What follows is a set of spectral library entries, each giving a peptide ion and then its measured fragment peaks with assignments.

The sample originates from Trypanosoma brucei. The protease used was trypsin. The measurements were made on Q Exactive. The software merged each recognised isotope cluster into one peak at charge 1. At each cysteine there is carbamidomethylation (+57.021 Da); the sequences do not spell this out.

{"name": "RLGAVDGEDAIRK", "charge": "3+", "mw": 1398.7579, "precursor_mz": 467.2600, "m_z": [102.056, 110.072, 115.087, 129.103, 130.086, 131.082, 133.061, 136.076, 141.102, 143.082, 143.118, 147.113, 159.077, 171.113, 175.119, 183.149, 187.072, 197.129, 201.124, 218.150, 244.171, 300.156, 357.250, 370.256, 389.214, 398.251, 416.302, 441.226, 469.324, 474.268, 487.336, 497.320, 501.282, 519.245, 526.277, 547.299, 565.274, 565.761, 576.318, 596.306, 602.364, 604.308, 612.347, 632.330, 669.370, 674.344, 686.348, 691.345, 705.355, 713.395, 759.371, 761.375, 763.375, 775.414, 788.425, 790.414, 818.397, 833.424, 834.409, 881.445, 903.455, 958.467, 1229.577, 1399.766], "relInt": [457, 242, 349, 493, 215, 125, 117, 219, 148, 310, 500, 376, 377, 409, 354, 222, 176, 175, 153, 193, 115, 217, 202, 170, 138, 883, 188, 278, 273, 131, 301, 479, 213, 257, 129, 169, 414, 130, 160, 116, 691, 201, 432, 312, 384, 146, 201, 1000, 163, 151, 148, 209, 211, 235, 523, 603, 891, 139, 199, 134, 302, 119, 115, 384], "assignment": ["imm. E", "", "", "y1-H2O+", "y1-NH3+", "", "", "", "", "", "", "y1+", "", "", "", "", "", "", "", "", "y4++", "int(DAI)", "", "a4+", "", "b4+", "y3+", "", "y4-H2O+", "", "y4+", "b5+", "", "", "", "", "", "", "", "", "y5+", "", "b6+", "", "b7+", "", "", "", "", "y6-H2O+", "", "", "", "", "y7+", "", "", "", "", "", "y8+", "", "", "precursor+"]}
Estimated confidence: secure, 99%

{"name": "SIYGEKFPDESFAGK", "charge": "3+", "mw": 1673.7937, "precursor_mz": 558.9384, "m_z": [102.056, 110.072, 120.081, 128.107, 129.103, 130.087, 136.076, 147.113, 159.092, 170.061, 173.129, 175.120, 183.149, 201.124, 202.083, 204.135, 208.072, 221.092, 225.099, 228.171, 240.135, 252.109, 275.171, 303.178, 303.214, 328.113, 350.135, 384.186, 414.251, 455.225, 462.235, 466.243, 467.733, 478.232, 509.274, 546.303, 563.274, 567.254, 580.284, 607.291, 608.284, 625.298, 631.333, 638.311, 659.384, 661.307, 667.316, 679.317, 753.342, 822.451, 850.396, 877.453, 973.538, 991.491, 997.463, 1117.584, 1134.552, 1262.638, 1311.628, 1358.647, 1431.698, 1443.685, 1448.719, 1474.687], "relInt": [49, 134, 147, 68, 785, 38, 538, 78, 67, 39, 1000, 90, 35, 167, 38, 98, 44, 67, 291, 51, 83, 37, 72, 85, 109, 40, 38, 36, 46, 48, 78, 38, 57, 42, 63, 66, 41, 58, 89, 37, 150, 158, 40, 84, 113, 54, 398, 125, 51, 57, 515, 222, 41, 82, 250, 168, 119, 222, 82, 230, 111, 61, 83, 242], "assignment": ["imm. E", "", "imm. F", "", "y1-H2O+", "y1-NH3+", "imm. Y", "y1+", "", "", "a2+", "", "", "b2+", "", "y2+", "", "int(YG)", "", "", "", "", "y3+", "", "", "", "int(YGE)", "", "", "", "int(GEKF)", "", "", "int(YGEK)", "y5+", "", "", "", "", "", "", "", "", "y6+", "", "", "", "", "y7+", "", "y8+", "", "", "", "y9+", "", "", "", "y12+", "", "", "", "", "y13+"]}
Estimated confidence: secure, 99%

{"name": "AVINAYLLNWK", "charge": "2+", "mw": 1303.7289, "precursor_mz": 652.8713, "m_z": [110.072, 120.081, 129.102, 130.065, 130.087, 132.081, 136.076, 143.118, 147.113, 158.092, 159.077, 159.092, 170.060, 171.113, 173.128, 175.119, 183.113, 185.165, 186.087, 187.145, 192.015, 199.180, 200.140, 210.026, 211.108, 215.139, 228.134, 235.108, 239.175, 251.103, 260.197, 277.155, 279.097, 284.197, 299.172, 301.129, 333.193, 341.219, 348.119, 348.192, 349.152, 355.069, 366.130, 398.242, 404.229, 417.213, 430.208, 445.208, 447.236, 462.236, 503.298, 543.293, 558.291, 560.320, 575.317, 604.344, 631.372, 673.405, 836.470, 847.450, 907.506, 1004.512, 1021.546, 1134.627], "relInt": [36, 125, 230, 245, 114, 57, 683, 1000, 236, 67, 157, 332, 38, 740, 80, 101, 101, 87, 71, 157, 37, 65, 75, 302, 70, 68, 457, 96, 44, 50, 44, 65, 88, 102, 225, 76, 446, 58, 59, 67, 171, 38, 62, 36, 141, 203, 126, 83, 523, 130, 99, 55, 37, 500, 119, 94, 45, 446, 561, 160, 488, 111, 686, 231], "assignment": ["", "", "y1-H2O+", "", "y1-NH3+", "", "imm. Y", "a2+", "y1+", "int(NA-CO)", "", "imm. W", "", "b2+", "", "", "", "", "int(NA)", "", "", "", "int(IN-CO)", "", "", "", "int(IN)", "int(AY)", "", "", "", "int(YL)", "", "b3+", "int(INA)", "int(NW)", "y2+", "int(LLN)", "", "int(AYL)", "int(NAY)", "", "", "b4+", "", "", "y3-NH3+", "", "y3+", "int(INAY)", "", "y4-NH3+", "", "y4+", "", "", "", "y5+", "y6+", "", "y7+", "y8-NH3+", "y8+", "y9+"]}
Estimated confidence: secure, 99%

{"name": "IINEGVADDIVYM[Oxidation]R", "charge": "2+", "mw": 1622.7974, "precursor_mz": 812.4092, "m_z": [101.072, 102.056, 110.072, 120.081, 129.103, 133.043, 136.076, 147.113, 159.092, 169.098, 175.120, 185.165, 199.181, 201.124, 213.160, 216.099, 226.083, 226.119, 227.176, 228.135, 229.118, 242.149, 243.134, 244.093, 282.180, 290.146, 301.115, 327.203, 341.218, 343.162, 357.178, 360.198, 383.240, 397.172, 400.183, 402.248, 414.200, 444.245, 485.217, 584.282, 683.422, 692.700, 697.371, 735.041, 740.654, 748.397, 814.441, 863.422, 885.473, 927.423, 934.463, 954.495, 956.517, 998.461, 1033.510, 1069.515, 1070.547, 1090.549, 1154.542, 1168.584, 1170.599, 1298.638, 1333.619, 1398.641], "relInt": [244, 151, 349, 278, 546, 102, 617, 233, 89, 91, 625, 196, 807, 185, 97, 138, 139, 89, 405, 874, 151, 90, 93, 512, 125, 218, 387, 204, 373, 179, 119, 82, 191, 127, 252, 150, 92, 312, 213, 270, 541, 165, 220, 121, 162, 218, 770, 266, 300, 346, 816, 111, 345, 1000, 215, 168, 442, 607, 587, 134, 249, 396, 309, 187], "assignment": ["", "imm. E", "", "", "", "", "imm. Y", "", "", "", "y1+", "", "a2+", "", "", "", "", "", "b2+", "int(GVA)", "", "", "", "", "", "", "int(NEG)", "", "b3+", "int(GVAD)", "int(INE)", "", "", "", "int(NEGV)", "", "int(INEG)", "", "y3+", "y4+", "", "", "y5+", "", "", "y6-CH4SO+", "", "y7-CH4SO+", "", "y7+", "y8-CH4SO+", "", "", "y8+", "", "", "", "y10-CH4SO+", "y10+", "", "", "", "", ""]}
Estimated confidence: secure, 99%

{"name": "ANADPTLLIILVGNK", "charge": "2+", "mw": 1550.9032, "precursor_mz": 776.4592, "m_z": [101.072, 102.055, 110.072, 115.087, 120.081, 129.103, 133.061, 136.076, 141.066, 143.118, 147.113, 158.093, 159.092, 169.061, 171.113, 173.129, 175.120, 183.149, 185.165, 186.088, 187.144, 197.129, 199.108, 199.181, 201.124, 211.144, 212.103, 213.160, 215.139, 217.082, 227.175, 233.129, 240.099, 243.134, 257.124, 283.140, 285.156, 294.180, 312.191, 355.125, 372.151, 392.126, 398.242, 417.247, 425.276, 511.324, 530.329, 538.298, 538.362, 635.351, 643.417, 651.443, 706.388, 756.494, 764.524, 869.584, 876.489, 982.656, 1005.530, 1060.475, 1180.768, 1210.602, 1210.614, 1295.787], "relInt": [66, 97, 142, 65, 306, 185, 100, 168, 147, 82, 138, 87, 101, 162, 105, 56, 168, 67, 105, 762, 62, 55, 98, 95, 124, 71, 129, 81, 82, 62, 110, 69, 106, 101, 177, 123, 294, 106, 67, 83, 164, 88, 187, 128, 120, 81, 171, 70, 71, 1000, 135, 181, 197, 180, 62, 256, 150, 107, 93, 71, 657, 56, 487, 61], "assignment": ["", "", "", "", "", "y1-H2O+", "", "", "", "", "y1+", "a2+", "", "b2-NH3+", "", "", "", "", "", "b2+", "", "", "", "", "", "", "", "", "", "", "", "", "b3-NH3+", "", "b3+", "", "", "int(PTL-H2O)", "int(PTL)", "b4-NH3+", "b4+", "", "", "y4+", "int(PTLL)", "", "y5+", "", "int(PTLLI)", "", "y6+", "int(PTLLII)", "", "y7+", "", "y8+", "", "y9+", "", "", "y11+", "", "", "y12+"]}
Estimated confidence: secure, 99%

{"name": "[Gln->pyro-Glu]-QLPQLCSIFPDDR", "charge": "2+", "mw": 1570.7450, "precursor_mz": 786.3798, "m_z": [101.072, 102.056, 110.072, 115.087, 120.081, 129.103, 136.076, 147.113, 159.092, 169.098, 171.150, 173.129, 175.119, 183.113, 183.150, 187.072, 197.129, 199.108, 201.124, 217.082, 221.092, 226.119, 227.102, 229.119, 249.086, 263.138, 290.117, 290.146, 300.098, 311.207, 314.172, 318.109, 332.192, 336.120, 339.203, 343.161, 408.226, 448.785, 450.235, 452.286, 485.201, 499.234, 502.226, 535.324, 563.324, 565.368, 626.325, 632.337, 649.295, 661.403, 665.811, 686.427, 710.787, 762.377, 844.453, 849.413, 896.555, 1009.438, 1122.472, 1122.658, 1123.504, 1124.540, 1347.640, 1704.884], "relInt": [42, 58, 58, 185, 709, 171, 361, 71, 50, 50, 189, 43, 470, 60, 61, 39, 176, 59, 133, 44, 68, 1000, 109, 44, 63, 148, 59, 686, 34, 115, 145, 840, 39, 194, 452, 114, 111, 71, 462, 36, 66, 159, 914, 100, 374, 40, 146, 34, 787, 70, 52, 41, 42, 124, 36, 556, 314, 713, 211, 129, 308, 51, 356, 117], "assignment": ["imm. Q", "", "", "", "imm. F", "", "", "", "", "", "", "int(SI-CO)", "y1+", "int(SI-H2O)", "", "", "a2+", "", "int(SI)", "", "", "int(PQ)", "", "", "", "", "", "y2+", "", "", "", "", "", "", "int(LPQ)", "", "", "", "b4+", "int(LPQL)", "y4-NH3+", "int(PQLC)", "y4+", "a5+", "b5+", "", "", "", "y5+", "", "y11-NH3++", "", "", "y6+", "", "y7+", "", "y8+", "", "", "", "", "y11+", ""]}
Estimated confidence: secure, 99%